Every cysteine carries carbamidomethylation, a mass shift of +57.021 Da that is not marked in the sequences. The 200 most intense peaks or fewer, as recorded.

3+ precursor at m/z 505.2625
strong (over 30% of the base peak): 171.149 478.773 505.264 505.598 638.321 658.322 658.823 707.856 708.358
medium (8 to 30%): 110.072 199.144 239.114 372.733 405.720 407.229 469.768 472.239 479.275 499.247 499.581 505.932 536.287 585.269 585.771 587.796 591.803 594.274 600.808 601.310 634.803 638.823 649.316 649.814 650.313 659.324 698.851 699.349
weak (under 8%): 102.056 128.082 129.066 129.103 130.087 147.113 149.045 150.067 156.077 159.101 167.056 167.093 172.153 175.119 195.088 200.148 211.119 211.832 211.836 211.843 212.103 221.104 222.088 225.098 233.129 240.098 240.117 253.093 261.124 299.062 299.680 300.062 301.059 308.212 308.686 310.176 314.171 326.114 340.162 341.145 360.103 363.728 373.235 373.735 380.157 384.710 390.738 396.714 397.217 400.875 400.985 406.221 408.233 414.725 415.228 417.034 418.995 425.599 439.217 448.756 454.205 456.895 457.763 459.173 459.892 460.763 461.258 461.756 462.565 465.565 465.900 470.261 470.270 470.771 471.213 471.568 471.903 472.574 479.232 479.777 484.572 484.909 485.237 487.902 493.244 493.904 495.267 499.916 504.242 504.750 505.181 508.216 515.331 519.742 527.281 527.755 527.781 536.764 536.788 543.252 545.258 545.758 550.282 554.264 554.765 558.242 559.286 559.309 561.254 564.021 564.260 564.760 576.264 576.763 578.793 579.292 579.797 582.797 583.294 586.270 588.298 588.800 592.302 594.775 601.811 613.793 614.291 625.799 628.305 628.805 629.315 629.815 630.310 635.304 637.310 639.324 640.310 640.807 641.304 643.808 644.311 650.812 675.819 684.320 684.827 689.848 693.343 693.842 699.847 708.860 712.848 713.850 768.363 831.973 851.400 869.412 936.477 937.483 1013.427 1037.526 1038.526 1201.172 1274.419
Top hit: VVDEDPDERRRK (confident, 99%)
Modified residues: none; Monoisotopic mass: 1512.7645 Da; Mass error: +0.8 ppm; Cleavages seen: 8 of 11; From protein: Cyclic AMP-responsive element-binding protein 5 (CREB5, Q02930); Position in protein: 369-380; Neutral mass: 1512.766 Da; Order taken from the database: P6-D7
Matched peaks: 102.056 is imm(E); 129.103 is y1-H2O; 130.087 is y1-NH3; 147.113 is y1; 171.149 is a2; 172.153 is a2 13C; 199.144 is b2; 200.148 is b2 13C; 308.212 is y4 2+; 314.171 is b3; 360.103 is int. DED; 363.728 is y5-H2O 2+; 372.733 is y5 2+; 373.235 is y5 2+ 13C; 373.735 is y5 2+ 13C2; 400.875 is y9 3+; 439.217 is y10 3+; 459.173 is int. VDED; 469.768 is y7-H2O 2+; 470.261 is y7-NH3 2+; 470.270 is y7-H2O 2+ 13C; 470.771 is y7-H2O 2+ 13C2; 472.239 is y11 3+; 472.574 is y11 3+ 13C; 478.773 is y7 2+; 479.275 is y7 2+ 13C; 479.777 is y7 2+ 13C2; 505.264 is parent 3+; 505.598 is parent 3+ 13C; 505.932 is parent 3+ 13C2; 527.281 is y8-H2O 2+; 527.781 is y8-H2O 2+ 13C; 536.287 is y8 2+; 536.788 is y8 2+ 13C; 558.242 is b5; 591.803 is y9-H2O 2+; 592.302 is y9-H2O 2+ 13C; 600.808 is y9 2+; 601.310 is y9 2+ 13C; 601.811 is y9 2+ 13C2; 649.316 is y10-H2O 2+; 649.814 is y10-NH3 2+; 650.313 is y10-NH3 2+ 13C; 650.812 is y10-NH3 2+ 13C2; 658.322 is y10 2+; 658.823 is y10 2+ 13C; 659.324 is y10 2+ 13C2; 675.819 is b11-NH3 2+; 698.851 is y11-H2O 2+; 699.349 is y11-H2O 2+ 13C; 699.847 is y11-H2O 2+ 13C2; 707.856 is y11 2+; 708.358 is y11 2+ 13C; 708.860 is y11 2+ 13C2

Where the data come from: The sample derives from Homo sapiens. The proteins were cleaved with trypsin. MS2 fragmentation method: HCD.